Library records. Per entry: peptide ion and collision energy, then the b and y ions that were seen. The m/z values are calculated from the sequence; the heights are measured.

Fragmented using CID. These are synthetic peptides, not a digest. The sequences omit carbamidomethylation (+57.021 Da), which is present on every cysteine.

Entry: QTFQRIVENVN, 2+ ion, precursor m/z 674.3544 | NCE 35
232.1292 4 y(2)
346.1721 3 y(3)
475.2147 10 y(4)
501.7720 3 b(8)^2+
558.7935 53 b(9)^2+
559.8013 3 y(9)^2+
574.2831 6 y(5)
608.3276 100 b(10)^2+
610.3251 1 y(10)^2+
661.3416 3 b(5)
687.3672 1 y(6)
774.4257 7 b(6)
843.4683 2 y(7)
873.4941 29 b(7)
971.5269 1 y(8)
1002.5367 15 b(8)
1116.5796 6 b(9)
1118.5953 2 y(9)
1215.6481 2 b(10)

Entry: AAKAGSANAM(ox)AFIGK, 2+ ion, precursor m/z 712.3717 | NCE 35
204.1343 8 y(2)
271.1765 12 b(3)
317.2183 15 y(3)
342.2136 38 b(4)
399.2350 12 b(5)
464.2867 23 y(4)
486.2671 15 b(6)
535.3239 15 y(5)
554.2662 8 b(12)^2+
557.3042 15 b(7)
639.3190 4 b(14)^2+
641.3347 65 y(13)^2+
671.3471 35 b(8)
676.8532 8 y(14)^2+
682.3593 23 y(6)
742.3842 8 b(9)
753.3964 19 y(7)
867.4393 35 y(8)
889.4196 8 b(10)
938.4764 35 y(9)
960.4567 15 b(11)
1025.5084 31 y(10)
1082.5299 100 y(11)
1107.5251 19 b(12)
1153.5670 100 y(12)
1220.6093 46 b(13)
1277.6307 19 b(14)

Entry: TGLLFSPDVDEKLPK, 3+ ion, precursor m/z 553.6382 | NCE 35
244.1656 1 y(2)
272.1605 15 b(3)
357.2496 5 y(3)
385.2445 9 b(4)
414.7449 1 y(7)^2+
520.7848 4 y(9)^2+
532.3130 4 b(5)
564.3008 9 y(10)^2+
637.8350 100 y(11)^2+
694.3770 37 y(12)^2+
750.9191 18 y(13)^2+
779.4298 5 y(14)^2+